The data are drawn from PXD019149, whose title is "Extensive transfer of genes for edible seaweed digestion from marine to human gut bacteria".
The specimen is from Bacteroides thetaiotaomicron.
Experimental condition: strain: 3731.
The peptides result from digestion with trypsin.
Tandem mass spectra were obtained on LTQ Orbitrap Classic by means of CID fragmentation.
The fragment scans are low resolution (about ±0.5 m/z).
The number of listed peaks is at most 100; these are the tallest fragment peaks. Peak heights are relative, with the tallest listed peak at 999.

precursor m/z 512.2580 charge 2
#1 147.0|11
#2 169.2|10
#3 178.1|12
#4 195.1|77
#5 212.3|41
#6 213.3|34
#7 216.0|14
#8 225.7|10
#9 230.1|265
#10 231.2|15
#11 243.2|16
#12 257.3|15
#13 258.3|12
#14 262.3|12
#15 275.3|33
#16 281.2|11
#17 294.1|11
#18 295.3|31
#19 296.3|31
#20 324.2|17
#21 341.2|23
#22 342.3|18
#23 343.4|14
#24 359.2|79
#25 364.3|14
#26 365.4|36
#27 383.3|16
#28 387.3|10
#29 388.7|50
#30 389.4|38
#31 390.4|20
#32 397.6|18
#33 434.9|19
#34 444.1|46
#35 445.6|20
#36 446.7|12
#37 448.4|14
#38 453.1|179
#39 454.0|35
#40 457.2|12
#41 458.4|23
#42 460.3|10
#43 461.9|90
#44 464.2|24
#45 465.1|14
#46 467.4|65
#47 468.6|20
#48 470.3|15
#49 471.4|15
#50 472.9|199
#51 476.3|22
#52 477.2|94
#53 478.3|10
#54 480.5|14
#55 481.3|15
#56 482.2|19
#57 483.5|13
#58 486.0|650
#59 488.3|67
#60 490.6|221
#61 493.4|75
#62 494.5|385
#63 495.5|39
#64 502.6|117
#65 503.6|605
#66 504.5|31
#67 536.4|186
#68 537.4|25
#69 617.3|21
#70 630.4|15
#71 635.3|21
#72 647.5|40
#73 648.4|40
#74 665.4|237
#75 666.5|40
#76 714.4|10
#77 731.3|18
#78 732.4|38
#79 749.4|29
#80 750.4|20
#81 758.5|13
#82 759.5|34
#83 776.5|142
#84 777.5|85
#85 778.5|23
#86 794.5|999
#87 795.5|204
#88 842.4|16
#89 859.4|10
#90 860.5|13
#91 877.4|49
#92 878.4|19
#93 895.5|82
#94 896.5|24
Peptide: TQEEFNKK
Conf.: 99%
Modified residues: none; Molecular formula: C44H70N12O16; Calculated mass: 1022.5033 Da; Matched intensity: 51%; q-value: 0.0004; Taxon: Bacteroides thetaiotaomicron; Precursor neutral mass: 1022.501 Da
Fragment ions: y2 = 275.3; y3 = 389.4; y4 = 536.4; y5 = 665.4; y6 = 794.5; y7^2+ = 461.9; b2 = 230.1; b3 = 359.2; b4 = 488.3; b5 = 635.3; b6 = 749.4; b7 = 877.4; y5-H2O = 647.5; y6-H2O = 776.5; b2-H2O = 212.3; b3-H2O = 341.2; b5-H2O = 617.3; b6-NH3 = 732.4; precursor-H2O^2+ = 503.6; y4 isotope = 537.4; y5 isotope = 666.5; y6-H2O isotope = 777.5; y6 isotope = 795.5; b7 isotope = 878.4